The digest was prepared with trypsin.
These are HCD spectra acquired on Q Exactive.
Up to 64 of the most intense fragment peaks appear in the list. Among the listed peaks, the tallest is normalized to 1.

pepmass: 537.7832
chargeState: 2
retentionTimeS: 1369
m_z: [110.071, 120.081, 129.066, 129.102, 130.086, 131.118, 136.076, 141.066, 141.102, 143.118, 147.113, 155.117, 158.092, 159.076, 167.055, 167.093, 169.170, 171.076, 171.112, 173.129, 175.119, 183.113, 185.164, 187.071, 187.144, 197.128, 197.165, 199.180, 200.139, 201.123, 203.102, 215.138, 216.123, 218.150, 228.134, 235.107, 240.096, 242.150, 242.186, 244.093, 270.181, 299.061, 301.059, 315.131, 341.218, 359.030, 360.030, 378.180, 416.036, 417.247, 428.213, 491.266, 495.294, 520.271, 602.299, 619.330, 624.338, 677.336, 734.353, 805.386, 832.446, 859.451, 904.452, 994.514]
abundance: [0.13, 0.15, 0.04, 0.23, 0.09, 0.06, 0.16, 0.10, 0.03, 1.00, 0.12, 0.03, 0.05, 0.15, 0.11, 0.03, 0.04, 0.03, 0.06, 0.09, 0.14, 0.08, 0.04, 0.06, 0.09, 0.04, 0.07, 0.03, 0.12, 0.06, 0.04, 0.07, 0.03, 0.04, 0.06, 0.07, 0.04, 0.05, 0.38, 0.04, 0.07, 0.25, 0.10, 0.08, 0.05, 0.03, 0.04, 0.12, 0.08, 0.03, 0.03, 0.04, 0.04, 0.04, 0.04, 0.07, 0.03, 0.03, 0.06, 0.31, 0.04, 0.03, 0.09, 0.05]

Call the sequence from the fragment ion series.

With a charge of 2+, the precursor at m/z 537.7832 amounts to 1073.552 Da as a neutral molecule.

We read the y series from the C-terminus, starting from water plus a proton (19.018):
y1 147.113: +128.095 = K
y2 218.150: +71.037 = A
y3 378.180: +160.030 = C(+57.02)
y4 491.266: +113.086 = L/I
y5 619.330: +128.064 = Q
y6 734.353: +115.023 = D
y7 805.386: +71.033 = A
y8 904.452: +99.066 = V
Gap from the last y ion to MH+: 170.11 = L/I with the terminal +57.02

b series read N-terminus first; origin at a proton (1.007):
b1 171.112: +170.105 = L/I with the terminal +57.02
b2 270.181: +99.069 = V
b3 341.218: +71.037 = A

The peptide [Carbamidomethyl]-IVADQLC[Carbamidomethyl]AK is the match, with a theoretical mass of 1073.554 Da. Caveat: nothing in these steps tells L from I.

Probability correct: 90%
Matched peaks: 147.113 is y(1)+; 218.150 is y(2)+; 378.180 is y(3)+; 491.266 is y(4)+; 619.330 is y(5)+; 734.353 is y(6)+; 805.386 is y(7)+; 904.452 is y(8)+; 171.112 is b(1)+; 270.181 is b(2)+; 341.218 is b(3)+; 129.102 is y(1)-H2O+; 130.086 is y(1)-NH3+; 200.139 is y(2)-H2O+; 201.123 is y(2)-NH3+; 602.299 is y(5)-NH3+; 143.118 is a(1)+; 242.186 is a(2)+; 159.076 is internal AD-CO; 187.071 is internal AD; 242.150 is internal QL; 244.093 is internal DQ; 315.131 is internal ADQ; 428.213 is internal ADQL